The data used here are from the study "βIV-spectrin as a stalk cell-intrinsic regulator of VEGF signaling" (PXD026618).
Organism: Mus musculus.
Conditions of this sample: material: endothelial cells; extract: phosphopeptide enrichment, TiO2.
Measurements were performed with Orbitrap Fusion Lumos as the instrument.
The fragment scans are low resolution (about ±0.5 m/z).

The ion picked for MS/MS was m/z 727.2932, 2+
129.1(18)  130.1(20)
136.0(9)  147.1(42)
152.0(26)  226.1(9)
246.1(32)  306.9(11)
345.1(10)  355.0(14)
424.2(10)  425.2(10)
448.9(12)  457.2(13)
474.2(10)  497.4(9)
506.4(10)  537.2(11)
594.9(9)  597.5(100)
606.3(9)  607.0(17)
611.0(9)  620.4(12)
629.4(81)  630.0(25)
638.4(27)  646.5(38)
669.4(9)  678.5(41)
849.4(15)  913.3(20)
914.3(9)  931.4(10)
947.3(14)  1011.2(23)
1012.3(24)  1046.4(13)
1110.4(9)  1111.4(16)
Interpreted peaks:
147.1,y1
246.1,y2
345.1,y3
607.0,y5
424.2,b6²⁺
129.1,y1-H2O
130.1,y1-NH3
594.9,y10-H3PO4²⁺
226.1,b2-H3PO4
306.9,b2-NH3
355.0,b3-H3PO4
448.9,b7-H3PO4²⁺
1011.2,b8-H3PO4
506.4,b8-H3PO4²⁺
1110.4,b9-H3PO4
678.5,precursor-H3PO4²⁺
Candidates:
1. S(ph)RES(ph)LNM(ox)DVVK (very strong)
Molecular formula: C52H94N16O26P2S
Monoisotopic mass: 1452.5721 Da
Mass error: -0.2 ppm
Share of listed intensity explained: 36%
Bonds covered: 4 of 10
Protein match: Kinesin light chain 1 (Klc1, O88447)
Residues: 520-530
Organism: Mus musculus
Neutral mass: 1452.572 Da